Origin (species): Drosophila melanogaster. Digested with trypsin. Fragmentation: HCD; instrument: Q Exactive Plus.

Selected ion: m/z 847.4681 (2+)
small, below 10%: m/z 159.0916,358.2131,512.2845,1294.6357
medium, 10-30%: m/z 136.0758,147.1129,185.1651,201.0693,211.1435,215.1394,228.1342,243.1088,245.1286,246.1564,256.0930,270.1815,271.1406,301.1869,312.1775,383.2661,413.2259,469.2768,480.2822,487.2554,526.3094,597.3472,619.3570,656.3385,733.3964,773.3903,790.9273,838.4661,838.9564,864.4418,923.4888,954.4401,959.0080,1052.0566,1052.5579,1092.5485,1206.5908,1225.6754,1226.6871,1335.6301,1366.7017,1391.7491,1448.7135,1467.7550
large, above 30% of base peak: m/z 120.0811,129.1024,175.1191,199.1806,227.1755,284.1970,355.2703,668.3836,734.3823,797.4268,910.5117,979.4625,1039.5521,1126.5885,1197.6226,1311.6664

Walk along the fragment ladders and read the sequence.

Precursor record: m/z 847.4681 | charge 2+ | neutral mass 1692.922 Da.

y series (read from the C-terminus; start 19.018, water plus a proton):
y1 175.1191: +156.1013 = R
y2 312.1775: +137.0584 = H
y3 413.2259: +101.0484 = T
y4 526.3094: +113.0835 = L/I
y5 597.3472: +71.0378 = A
y6 668.3836: +71.0364 = A
y7 797.4268: +129.0432 = E
y8 910.5117: +113.0849 = L/I
y9 1039.5521: +129.0404 = E
y10 1126.5885: +87.0364 = S
y11 1197.6226: +71.0341 = A
y12 1311.6664: +114.0438 = N
y(n) 1467.7550: +156.0886 = a gap that could be R, or G + V
From the final y ion to the whole peptide (MH+): 226.17 = possibly L/I + L/I

Series: b; read from: N-terminus; start: a proton (1.007):
b2 227.1755: +226.1682 = possibly L/I + L/I
b3 284.1970: +57.0215 = G
b4 383.2661: +99.0691 = V

Combined: [226.1682]GVNASELEAALTHR. These steps give only the mass of each gap. L = Leu or Ile.

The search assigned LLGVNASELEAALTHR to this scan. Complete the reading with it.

226.1682 = LL (calculated 226.168)
Its calculated mass is 1692.916 Da, and the precursor gives 1692.922.

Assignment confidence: very strong
Ion assignments: 1311.6664 is y12; 1126.5885 is y10; 227.1755 is b2; 199.1806 is a2; 284.1970 is b3; 734.3823 is y14++; 797.4268 is y7; 175.1191 is y1; 910.5117 is y8; 355.2703 is a4; 1197.6226 is y11; 668.3836 is y6; 1039.5521 is y9; 1467.7550 is y14; 413.2259 is y3; 838.9564 is p-NH3++; 597.3472 is y5; 656.3385 is y12++; 838.4661 is p-H2O++; 790.9273 is y15++; 526.3094 is y4; 312.1775 is y2; 383.2661 is b4; 215.1394 is LT internal; 270.1815 is LGV internal; 271.1406 is GVN internal; 480.2822 is b5-NH3; 1294.6357 is y12-NH3